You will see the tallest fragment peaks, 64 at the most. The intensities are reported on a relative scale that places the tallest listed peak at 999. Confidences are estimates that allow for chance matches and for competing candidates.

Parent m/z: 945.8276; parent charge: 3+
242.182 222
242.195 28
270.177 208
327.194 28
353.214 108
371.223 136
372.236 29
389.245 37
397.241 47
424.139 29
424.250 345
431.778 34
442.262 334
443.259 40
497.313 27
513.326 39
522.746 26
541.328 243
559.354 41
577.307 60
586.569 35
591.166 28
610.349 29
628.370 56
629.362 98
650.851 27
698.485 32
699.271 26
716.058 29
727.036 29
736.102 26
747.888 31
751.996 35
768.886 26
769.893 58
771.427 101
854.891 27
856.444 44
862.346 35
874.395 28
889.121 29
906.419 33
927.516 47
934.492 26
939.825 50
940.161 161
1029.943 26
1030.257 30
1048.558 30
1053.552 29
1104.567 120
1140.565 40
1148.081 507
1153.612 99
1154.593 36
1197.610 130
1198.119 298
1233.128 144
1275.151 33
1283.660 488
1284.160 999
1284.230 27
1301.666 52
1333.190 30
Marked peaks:
m/z 389.245: y3
m/z 559.354: y5
m/z 771.427: y7
m/z 927.516: y9
m/z 1153.612: y11
m/z 577.307: y11^2+
m/z 650.851: y12^2+
m/z 769.893: y14^2+
m/z 1104.567: y20^2+
m/z 1148.081: y21^2+
m/z 1197.610: y22^2+
m/z 1233.128: y23^2+
m/z 1283.660: y24^2+
m/z 1333.190: y25^2+
m/z 270.177: b2
m/z 371.223: b3
m/z 442.262: b4
m/z 541.328: b5
m/z 628.370: b6
m/z 856.444: b8
m/z 1275.151: y24-NH3^2+
m/z 353.214: b3-H2O
m/z 424.250: b4-H2O
m/z 610.349: b6-H2O
m/z 1053.552: b10-NH3
m/z 242.182: a2
m/z 939.825: precursor-H2O^3+
m/z 940.161: precursor-NH3^3+
m/z 1198.119: y22^2+ isotope
m/z 1284.160: y24^2+ isotope
Interpretation: (cam)-LVTAVSNNTIQVHTFPEGVPDGILTR
Estimated probability: 0.85
Molecular formula: C125H203N35O40; Calculated monoisotopic mass: 2834.4927 Da; Explained intensity: 82%; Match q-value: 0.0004; Source protein: WD repeat and HMG-box DNA-binding protein 1 (WDHD1, O75717); Protein positions: 67-92; Organism: Homo sapiens; Observed mass: 2834.461 Da; Order taken from the database: T9-V12, H13-T14, P16-E17, G18-V19, P20-D21, G22-I23, L24-R26

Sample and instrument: Sampled organism(s): Homo sapiens. Experimental condition: strain: FreeStyle 293-F; material: cells; treatment: GIP (1-42); dose: 1 µM; time: 10 min. Digest: trypsin.